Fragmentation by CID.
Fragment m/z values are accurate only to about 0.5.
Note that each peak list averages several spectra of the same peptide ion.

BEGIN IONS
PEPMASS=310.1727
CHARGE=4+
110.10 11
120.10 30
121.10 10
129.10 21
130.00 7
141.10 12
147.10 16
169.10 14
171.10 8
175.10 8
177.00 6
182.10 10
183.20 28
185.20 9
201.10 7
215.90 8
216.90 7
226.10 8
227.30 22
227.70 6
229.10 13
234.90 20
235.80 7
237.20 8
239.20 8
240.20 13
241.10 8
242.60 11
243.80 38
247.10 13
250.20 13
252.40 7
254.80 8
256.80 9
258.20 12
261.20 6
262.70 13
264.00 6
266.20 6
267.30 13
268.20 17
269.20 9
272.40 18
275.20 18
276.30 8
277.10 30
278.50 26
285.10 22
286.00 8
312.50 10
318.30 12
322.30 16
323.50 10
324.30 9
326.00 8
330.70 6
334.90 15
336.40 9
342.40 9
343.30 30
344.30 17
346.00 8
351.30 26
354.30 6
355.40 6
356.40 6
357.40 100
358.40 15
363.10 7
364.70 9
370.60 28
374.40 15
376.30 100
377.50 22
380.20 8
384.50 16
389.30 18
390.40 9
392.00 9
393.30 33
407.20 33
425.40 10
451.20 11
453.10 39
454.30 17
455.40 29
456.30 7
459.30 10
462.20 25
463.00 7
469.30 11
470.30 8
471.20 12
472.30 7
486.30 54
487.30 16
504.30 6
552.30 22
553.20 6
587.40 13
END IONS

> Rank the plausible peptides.
E(-18.01)GFHVVTPNKK, 0.99

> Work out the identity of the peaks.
{"y1": 147.10, "y2": 275.20, "y3": 389.30, "y4": 486.30, "y4++": 243.80, "y5": 587.40, "y7++": 393.30, "y9+++": 357.40, "y10+++": 376.30, "b2": 169.10, "b4": 453.10, "b5": 552.30, "b5++": 277.10, "b8++": 425.40, "y2-NH3": 258.20, "y4-NH3": 469.30, "a2": 141.10, "imm(H)": 110.10, "imm(F)": 120.10, "y4 isotope": 487.30, "b5 isotope": 553.20}

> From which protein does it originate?
Bifunctional aspartokinase/homoserine dehydrogenase 1 (thrA, P00561), residues 570 to 580.

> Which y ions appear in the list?
y1, y2, y3, y4, y5, y7, y9 and y10.

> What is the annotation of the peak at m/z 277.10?
Ion: b5++. m/z: 277.10. Corresponds to the first 5 residues (EGFHV), charge 2+.

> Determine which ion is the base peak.
The ion y9+++ accounts for m/z 357.40: the last 9 residues (FHVVTPNKK), charge 3+.